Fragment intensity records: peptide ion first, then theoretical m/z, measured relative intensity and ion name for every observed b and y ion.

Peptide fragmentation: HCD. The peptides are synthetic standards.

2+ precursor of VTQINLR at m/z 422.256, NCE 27
add_peak(175.119, 0.082) "y1"
add_peak(201.123, 0.274) "b2"
add_peak(258.169, 0.003) "y4++"
add_peak(288.203, 0.047) "y2"
add_peak(322.198, 0.059) "y5++"
add_peak(329.182, 0.031) "b3"
add_peak(372.722, 0.166) "y6++"
add_peak(402.246, 0.273) "y3"
add_peak(442.266, 0.008) "b4"
add_peak(515.330, 0.627) "y4"
add_peak(643.389, 1.000) "y5"
add_peak(669.393, 0.004) "b6"
add_peak(744.436, 0.434) "y6"

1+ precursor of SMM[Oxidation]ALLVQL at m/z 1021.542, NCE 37
add_peak(219.080, 0.995) "b2"
add_peak(366.115, 0.763) "b3"
add_peak(437.152, 1.000) "b4"
add_peak(550.236, 0.325) "b5"

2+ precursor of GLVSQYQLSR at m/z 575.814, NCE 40
add_peak(171.113, 0.544) "b2"
add_peak(175.119, 1.000) "y1"
add_peak(262.151, 0.135) "y2"
add_peak(270.181, 0.098) "b3"
add_peak(375.235, 0.113) "y3"
add_peak(503.294, 0.150) "y4"
add_peak(666.357, 0.329) "y5"
add_peak(794.416, 0.180) "y6"
add_peak(881.448, 0.474) "y7"
add_peak(980.516, 0.141) "y8"

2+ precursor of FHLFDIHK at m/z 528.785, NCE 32
add_peak(147.113, 0.119) "y1"
add_peak(284.172, 0.290) "y2"
add_peak(285.135, 1.000) "b2"
add_peak(330.179, 0.005) "y5++"
add_peak(387.203, 0.057) "b6++"
add_peak(397.256, 0.190) "y3"
add_peak(398.219, 0.264) "b3"
add_peak(455.251, 0.381) "y7++"
add_peak(512.283, 0.050) "y4"
add_peak(545.287, 0.017) "b4"
add_peak(659.351, 0.232) "y5"
add_peak(660.314, 0.166) "b5"
add_peak(772.435, 0.530) "y6"
add_peak(909.494, 0.023) "y7"
add_peak(910.457, 0.022) "b7"

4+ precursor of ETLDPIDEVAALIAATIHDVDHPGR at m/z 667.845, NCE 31
add_peak(175.119, 0.062) "y1"
add_peak(231.098, 0.166) "b2"
add_peak(329.193, 0.125) "y3"
add_peak(344.182, 0.059) "b3"
add_peak(466.252, 0.243) "y4"
add_peak(466.720, 0.092) "y8++"
add_peak(523.262, 0.059) "y9++"
add_peak(573.786, 0.117) "y10++"
add_peak(581.279, 0.052) "y5"
add_peak(609.305, 0.259) "y11++"
add_peak(644.823, 0.723) "y12++"
add_peak(701.365, 0.582) "y13++"
add_peak(737.390, 1.000) "y21+++"
add_peak(757.907, 0.388) "y14++"
add_peak(775.733, 0.105) "y22+++"
add_peak(793.426, 0.443) "y15++"
add_peak(795.374, 0.086) "y7"
add_peak(828.944, 0.475) "y16++"
add_peak(878.479, 0.098) "y17++"
add_peak(913.415, 0.236) "b8"
add_peak(932.433, 0.158) "y8"
add_peak(943.000, 0.099) "y18++"
add_peak(1000.513, 0.248) "y19++"
add_peak(1012.483, 0.061) "b9"
add_peak(1083.520, 0.061) "b10"
add_peak(1154.558, 0.083) "b11"

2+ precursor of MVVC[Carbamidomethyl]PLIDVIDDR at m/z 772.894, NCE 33
add_peak(175.119, 0.096) "y1"
add_peak(231.116, 0.533) "b2"
add_peak(290.146, 0.203) "y2"
add_peak(330.185, 0.194) "b3"
add_peak(405.173, 0.040) "y3"
add_peak(479.764, 0.001) "y8++"
add_peak(490.215, 0.045) "b4"
add_peak(518.257, 0.051) "y4"
add_peak(528.290, 0.130) "y9++"
add_peak(587.268, 0.005) "b5"
add_peak(608.306, 0.128) "y10++"
add_peak(617.325, 0.166) "y5"
add_peak(700.352, 0.009) "b6"
add_peak(732.352, 0.229) "y6"
add_peak(813.436, 0.003) "b7"
add_peak(845.436, 0.177) "y7"
add_peak(928.463, 0.002) "b8"
add_peak(958.520, 0.085) "y8"
add_peak(1055.573, 1.000) "y9"
add_peak(1215.604, 0.260) "y10"
add_peak(1314.672, 0.160) "y11"
add_peak(1413.741, 0.007) "y12"

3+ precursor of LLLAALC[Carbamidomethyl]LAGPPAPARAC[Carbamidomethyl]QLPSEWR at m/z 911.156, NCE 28
add_peak(175.119, 0.027) "y1"
add_peak(227.175, 0.246) "b2"
add_peak(340.259, 0.129) "b3"
add_peak(361.198, 0.085) "y2"
add_peak(411.297, 0.103) "b4"
add_peak(458.238, 0.025) "y7++"
add_peak(482.334, 0.225) "b5"
add_peak(538.253, 0.006) "y8++"
add_peak(595.418, 0.087) "b6"
add_peak(651.822, 0.019) "y10++"
add_peak(674.326, 0.035) "y5"
add_peak(735.867, 0.095) "y12++"
add_peak(755.448, 0.111) "b7"
add_peak(771.386, 0.013) "y13++"
add_peak(787.410, 0.010) "y6"
add_peak(819.912, 0.040) "y14++"
add_peak(868.438, 0.707) "y15++"
add_peak(896.949, 1.000) "y16++"
add_peak(915.468, 0.008) "y7"
add_peak(932.468, 0.536) "y17++"
add_peak(939.570, 0.036) "b9"
add_peak(989.010, 0.237) "y18++"
add_peak(996.591, 0.027) "b10"
add_peak(1069.025, 0.476) "y19++"
add_peak(1125.567, 0.240) "y20++"
add_peak(1146.536, 0.023) "y9"
add_peak(1161.086, 0.195) "y21++"
add_peak(1196.604, 0.146) "y22++"
add_peak(1253.146, 0.093) "y23++"

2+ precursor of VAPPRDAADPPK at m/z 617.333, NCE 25
add_peak(147.113, 0.018) "y1"
add_peak(171.113, 0.014) "b2"
add_peak(244.166, 0.037) "y2"
add_peak(341.218, 1.000) "y3"
add_peak(495.754, 0.017) "b10++"
add_peak(532.280, 0.168) "y10++"
add_peak(567.799, 0.011) "y11++"
add_peak(598.320, 0.017) "y6"
add_peak(636.346, 0.024) "b6"
add_peak(778.421, 0.009) "b8"
add_peak(893.448, 0.997) "b9"
add_peak(966.500, 0.009) "y9"
add_peak(990.500, 0.018) "b10"
add_peak(1063.553, 0.020) "y10"

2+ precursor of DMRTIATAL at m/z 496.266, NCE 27
add_peak(132.102, 0.981) "y1"
add_peak(203.139, 0.602) "y2"
add_peak(304.187, 0.075) "y3"
add_peak(617.308, 0.174) "b5"
add_peak(688.345, 0.513) "b6"
add_peak(789.392, 0.752) "b7"
add_peak(860.429, 1.000) "b8"